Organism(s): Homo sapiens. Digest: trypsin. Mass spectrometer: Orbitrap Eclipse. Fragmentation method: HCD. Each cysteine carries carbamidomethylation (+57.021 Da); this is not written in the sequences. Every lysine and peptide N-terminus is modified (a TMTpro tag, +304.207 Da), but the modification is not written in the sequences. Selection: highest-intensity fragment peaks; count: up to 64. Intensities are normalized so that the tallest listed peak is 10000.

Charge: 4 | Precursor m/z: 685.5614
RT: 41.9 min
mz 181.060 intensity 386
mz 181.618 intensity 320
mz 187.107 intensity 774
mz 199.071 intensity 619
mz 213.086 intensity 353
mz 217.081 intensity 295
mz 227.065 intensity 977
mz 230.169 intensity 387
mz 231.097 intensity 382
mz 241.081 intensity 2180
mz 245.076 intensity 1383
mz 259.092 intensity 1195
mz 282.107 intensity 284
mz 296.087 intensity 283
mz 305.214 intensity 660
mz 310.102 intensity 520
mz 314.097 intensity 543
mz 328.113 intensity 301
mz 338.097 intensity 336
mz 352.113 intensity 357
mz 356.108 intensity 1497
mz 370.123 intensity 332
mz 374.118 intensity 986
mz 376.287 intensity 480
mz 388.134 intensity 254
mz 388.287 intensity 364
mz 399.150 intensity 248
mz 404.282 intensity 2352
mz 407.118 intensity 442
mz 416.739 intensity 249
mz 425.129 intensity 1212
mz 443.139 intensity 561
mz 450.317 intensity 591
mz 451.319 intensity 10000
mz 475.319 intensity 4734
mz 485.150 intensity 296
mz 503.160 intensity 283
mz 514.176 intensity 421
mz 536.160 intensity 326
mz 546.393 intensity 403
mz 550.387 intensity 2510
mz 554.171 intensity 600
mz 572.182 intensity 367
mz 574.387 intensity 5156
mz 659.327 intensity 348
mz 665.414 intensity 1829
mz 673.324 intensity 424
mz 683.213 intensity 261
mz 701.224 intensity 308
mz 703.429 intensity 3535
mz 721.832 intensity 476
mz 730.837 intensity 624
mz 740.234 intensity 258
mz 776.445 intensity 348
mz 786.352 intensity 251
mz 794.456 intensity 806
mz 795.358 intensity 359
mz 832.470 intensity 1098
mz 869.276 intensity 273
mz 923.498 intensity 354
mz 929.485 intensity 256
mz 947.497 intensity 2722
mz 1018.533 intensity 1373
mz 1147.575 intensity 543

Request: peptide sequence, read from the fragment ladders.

Precursor m/z 685.5614, charge 4+, neutral mass 2738.216 Da.

y series | from C-terminus | start H2O + H+ (19.018):
y1 451.319: +432.301 = K(+304.21)
y2 550.387: +99.068 = V
y3 665.414: +115.027 = D
y4 794.456: +129.042 = E
y5 923.498: +129.042 = E
What remains between the final y ion and the whole peptide (MH+)? 1815.73 = an open gap

b ions, from the N-terminus, starting at a proton (1.007):
b1 404.282: +403.275 = V with the terminal +304.21
b2 475.319: +71.037 = A
b3 574.387: +99.068 = V
b4 703.429: +129.042 = E
b5 832.470: +129.041 = E
b6 947.497: +115.027 = D
b7 1018.533: +71.036 = A
b8 1147.575: +129.042 = E

Given the precursor mass, the b ion at 1147.575 and the y ion at 923.498 break bonds that are 669.16 apart: an open gap

Sequence with mass gaps: VAVEEDAE[669.16 Da]EEDVK.

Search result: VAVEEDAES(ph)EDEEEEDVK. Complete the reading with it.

669.16: S(ph)EDEE, 669.153 by calculation
Total: 2738.219 Da calculated, 2738.216 Da from the precursor.

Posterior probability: 0.99
Assignments: 217.081 -> ED-CO internal, 227.065 -> ED-H2O internal, 231.097 -> EE-CO internal, 241.081 -> EE-H2O internal, 245.076 -> ED internal, 259.092 -> EE internal, 305.214 -> whole tag, 356.108 -> EED-H2O internal, 370.123 -> EEE-H2O internal, 374.118 -> EED internal, 376.287 -> a1, 388.134 -> EEE internal, 404.282 -> b1, 451.319 -> y1, 475.319 -> b2, 503.160 -> EDEE internal, 546.393 -> a3, 550.387 -> y2, 574.387 -> b3, 665.414 -> y3, 703.429 -> b4, 776.445 -> y4-H2O, 794.456 -> y4, 832.470 -> b5, 923.498 -> y5, 929.485 -> b6-H2O, 947.497 -> b6, 1018.533 -> b7, 1147.575 -> b8